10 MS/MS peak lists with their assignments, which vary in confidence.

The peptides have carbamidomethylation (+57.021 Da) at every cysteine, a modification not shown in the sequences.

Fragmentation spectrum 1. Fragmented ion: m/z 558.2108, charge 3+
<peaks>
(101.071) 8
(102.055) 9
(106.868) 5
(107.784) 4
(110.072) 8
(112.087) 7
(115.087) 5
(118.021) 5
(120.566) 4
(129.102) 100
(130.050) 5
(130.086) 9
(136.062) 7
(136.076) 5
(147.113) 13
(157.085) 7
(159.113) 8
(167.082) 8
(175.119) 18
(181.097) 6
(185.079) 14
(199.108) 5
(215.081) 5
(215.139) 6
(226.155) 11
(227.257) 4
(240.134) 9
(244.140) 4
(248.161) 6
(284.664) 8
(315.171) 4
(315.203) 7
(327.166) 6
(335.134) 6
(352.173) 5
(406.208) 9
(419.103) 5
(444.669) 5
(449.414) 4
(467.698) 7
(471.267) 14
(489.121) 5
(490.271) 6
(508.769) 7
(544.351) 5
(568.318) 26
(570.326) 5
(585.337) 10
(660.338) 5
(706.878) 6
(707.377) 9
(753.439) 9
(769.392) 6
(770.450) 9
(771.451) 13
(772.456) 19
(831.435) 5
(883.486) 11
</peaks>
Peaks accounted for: none made
What it could be: none found

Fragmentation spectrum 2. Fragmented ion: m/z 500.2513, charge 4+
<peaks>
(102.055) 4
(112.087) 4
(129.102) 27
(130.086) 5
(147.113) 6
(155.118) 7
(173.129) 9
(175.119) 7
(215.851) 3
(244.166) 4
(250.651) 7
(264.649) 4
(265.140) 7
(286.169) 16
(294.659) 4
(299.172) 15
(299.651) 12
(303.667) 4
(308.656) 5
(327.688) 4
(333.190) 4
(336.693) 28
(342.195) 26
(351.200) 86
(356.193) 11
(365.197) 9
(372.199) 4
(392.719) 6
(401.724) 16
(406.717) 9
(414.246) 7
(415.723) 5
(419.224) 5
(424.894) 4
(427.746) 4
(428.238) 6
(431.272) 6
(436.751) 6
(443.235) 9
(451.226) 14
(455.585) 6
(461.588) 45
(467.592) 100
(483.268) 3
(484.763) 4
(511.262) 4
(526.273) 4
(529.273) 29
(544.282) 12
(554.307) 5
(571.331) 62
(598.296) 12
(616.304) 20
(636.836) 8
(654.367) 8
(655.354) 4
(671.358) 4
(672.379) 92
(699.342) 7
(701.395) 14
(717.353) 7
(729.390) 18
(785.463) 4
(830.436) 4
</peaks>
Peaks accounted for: none made
What it could be: no peptide assigned

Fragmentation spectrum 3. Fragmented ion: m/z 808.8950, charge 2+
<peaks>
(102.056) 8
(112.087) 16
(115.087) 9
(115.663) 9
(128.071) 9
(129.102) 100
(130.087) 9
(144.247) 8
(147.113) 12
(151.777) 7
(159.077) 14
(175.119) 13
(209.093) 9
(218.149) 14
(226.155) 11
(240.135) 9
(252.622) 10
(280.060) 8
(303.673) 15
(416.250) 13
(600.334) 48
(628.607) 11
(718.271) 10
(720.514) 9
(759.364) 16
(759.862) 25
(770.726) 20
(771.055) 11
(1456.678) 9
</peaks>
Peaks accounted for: none made
What it could be: no peptide assigned

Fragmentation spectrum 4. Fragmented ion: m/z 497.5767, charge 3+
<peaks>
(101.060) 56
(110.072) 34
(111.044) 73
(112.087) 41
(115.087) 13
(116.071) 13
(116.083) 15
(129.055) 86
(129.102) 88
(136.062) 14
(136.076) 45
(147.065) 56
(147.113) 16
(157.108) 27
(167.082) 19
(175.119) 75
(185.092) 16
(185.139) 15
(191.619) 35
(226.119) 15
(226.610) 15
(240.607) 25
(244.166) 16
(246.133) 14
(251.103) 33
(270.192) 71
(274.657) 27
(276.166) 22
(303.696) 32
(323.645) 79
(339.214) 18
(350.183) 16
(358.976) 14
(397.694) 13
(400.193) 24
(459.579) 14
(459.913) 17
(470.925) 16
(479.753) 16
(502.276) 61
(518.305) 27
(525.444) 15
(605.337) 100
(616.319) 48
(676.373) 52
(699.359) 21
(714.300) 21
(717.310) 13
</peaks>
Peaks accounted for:
175.119,y1
276.166,y2
518.305,y4
605.337,y5
676.373,y6
270.192,b2
714.300,b5
157.108,y1-H2O
339.214,b3-H3PO4
502.276,b4-H3PO4
616.319,b5-H3PO4
112.087,imm. R-NH3
136.076,imm. Y
What it could be:
  RLS[+79.9663]YNTASNKTR (confident, 98%)

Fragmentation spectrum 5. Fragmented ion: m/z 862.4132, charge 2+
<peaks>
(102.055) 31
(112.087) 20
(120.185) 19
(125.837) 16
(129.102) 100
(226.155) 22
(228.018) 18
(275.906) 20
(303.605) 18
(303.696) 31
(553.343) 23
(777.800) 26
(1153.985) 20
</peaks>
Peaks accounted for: none made
What it could be: none found

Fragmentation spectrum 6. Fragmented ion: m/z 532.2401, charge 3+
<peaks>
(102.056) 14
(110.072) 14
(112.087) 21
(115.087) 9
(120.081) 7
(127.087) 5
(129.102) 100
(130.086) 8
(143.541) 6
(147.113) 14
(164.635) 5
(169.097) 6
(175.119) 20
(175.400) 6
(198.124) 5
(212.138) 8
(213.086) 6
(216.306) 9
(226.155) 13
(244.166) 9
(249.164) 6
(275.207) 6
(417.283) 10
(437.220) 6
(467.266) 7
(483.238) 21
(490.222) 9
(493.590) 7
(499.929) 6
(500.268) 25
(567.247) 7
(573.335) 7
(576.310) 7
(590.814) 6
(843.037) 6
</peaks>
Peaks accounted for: none made
What it could be: not identified

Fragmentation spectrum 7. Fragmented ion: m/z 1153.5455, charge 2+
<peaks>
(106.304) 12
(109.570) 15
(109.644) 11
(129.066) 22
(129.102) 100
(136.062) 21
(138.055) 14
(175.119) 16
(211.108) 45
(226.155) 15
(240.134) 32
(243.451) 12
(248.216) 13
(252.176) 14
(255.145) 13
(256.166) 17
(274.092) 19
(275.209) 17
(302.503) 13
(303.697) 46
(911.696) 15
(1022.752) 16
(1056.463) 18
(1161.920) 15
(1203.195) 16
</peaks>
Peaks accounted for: none made
What it could be: unassigned

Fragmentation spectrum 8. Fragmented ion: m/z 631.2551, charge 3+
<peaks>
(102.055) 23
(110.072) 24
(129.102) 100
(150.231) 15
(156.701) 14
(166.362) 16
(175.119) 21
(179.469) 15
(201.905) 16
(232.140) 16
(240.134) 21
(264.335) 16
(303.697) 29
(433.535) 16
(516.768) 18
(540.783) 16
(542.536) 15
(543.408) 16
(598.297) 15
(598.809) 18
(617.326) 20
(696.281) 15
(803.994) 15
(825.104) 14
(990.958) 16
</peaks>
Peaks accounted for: none made
What it could be: no confident match

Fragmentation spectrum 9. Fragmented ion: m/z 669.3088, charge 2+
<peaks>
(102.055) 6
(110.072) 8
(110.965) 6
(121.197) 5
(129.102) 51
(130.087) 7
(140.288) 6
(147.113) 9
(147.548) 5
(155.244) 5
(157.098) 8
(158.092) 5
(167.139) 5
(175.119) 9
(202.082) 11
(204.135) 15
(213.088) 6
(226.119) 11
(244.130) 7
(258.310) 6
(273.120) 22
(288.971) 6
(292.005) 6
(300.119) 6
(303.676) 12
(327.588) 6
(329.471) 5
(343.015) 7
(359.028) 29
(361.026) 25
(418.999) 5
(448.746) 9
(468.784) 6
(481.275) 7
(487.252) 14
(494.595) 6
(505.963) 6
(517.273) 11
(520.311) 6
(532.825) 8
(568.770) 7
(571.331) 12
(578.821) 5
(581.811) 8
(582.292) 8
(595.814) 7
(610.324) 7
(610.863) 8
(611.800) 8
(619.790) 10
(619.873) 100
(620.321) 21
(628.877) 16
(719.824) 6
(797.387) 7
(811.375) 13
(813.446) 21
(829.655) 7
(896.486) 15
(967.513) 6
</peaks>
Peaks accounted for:
147.113,y1
204.135,y2
487.252,y5
813.446,y8
568.770,y11^2+
202.082,b2
273.120,b3
129.102,y1-H2O
130.087,y1-NH3
896.486,y9-H3PO4
448.746,y9-H3PO4^2+
967.513,y10-H3PO4
620.321,precursor-H3PO4^2+
481.275,internal-PTKGP
610.324,internal-PTKGPE
102.055,imm. E
What it could be:
  SNAAT[+79.9663]PTKGPEGK (confident, 99%)

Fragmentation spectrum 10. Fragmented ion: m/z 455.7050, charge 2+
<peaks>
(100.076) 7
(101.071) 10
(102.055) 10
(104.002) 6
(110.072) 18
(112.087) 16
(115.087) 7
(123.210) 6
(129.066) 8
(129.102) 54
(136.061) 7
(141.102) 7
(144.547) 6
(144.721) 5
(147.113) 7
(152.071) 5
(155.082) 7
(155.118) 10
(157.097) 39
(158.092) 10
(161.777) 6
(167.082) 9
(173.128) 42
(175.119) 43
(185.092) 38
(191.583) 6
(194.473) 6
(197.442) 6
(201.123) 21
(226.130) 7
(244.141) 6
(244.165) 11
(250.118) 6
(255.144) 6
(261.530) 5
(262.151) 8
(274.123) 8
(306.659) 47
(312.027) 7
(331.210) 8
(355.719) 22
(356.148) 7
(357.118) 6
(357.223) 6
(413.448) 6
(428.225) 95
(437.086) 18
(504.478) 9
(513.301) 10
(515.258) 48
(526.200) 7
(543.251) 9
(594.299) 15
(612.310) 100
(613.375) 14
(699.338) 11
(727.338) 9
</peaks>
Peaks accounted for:
175.119,y1
262.151,y2
526.200,y4
201.123,b2
158.092,y1-NH3
244.141,y2-H2O
428.225,y4-H3PO4
515.258,y5-H3PO4
612.310,y6-H3PO4
306.659,y6-H3PO4^2+
699.338,y7-H3PO4
173.128,a2
157.097,internal-SP-CO
167.082,internal-SP-H2O
185.092,internal-SP
112.087,imm. R-NH3
What it could be:
  LSPSPS[+79.9663]SR (tentative, 55%)
  LSPSPSS[+79.9663]R (doubtful, 35%)
  LSPS[+79.9663]PSSR (doubtful, 10%)
The fragments leave the site open.

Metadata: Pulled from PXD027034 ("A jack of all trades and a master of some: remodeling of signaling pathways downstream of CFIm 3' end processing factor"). Sample species: Homo sapiens. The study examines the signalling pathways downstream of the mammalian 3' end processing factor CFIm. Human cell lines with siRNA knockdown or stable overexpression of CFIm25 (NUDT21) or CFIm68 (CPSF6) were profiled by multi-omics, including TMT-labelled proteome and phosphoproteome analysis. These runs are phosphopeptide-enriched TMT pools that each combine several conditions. MS used: Q Exactive HF.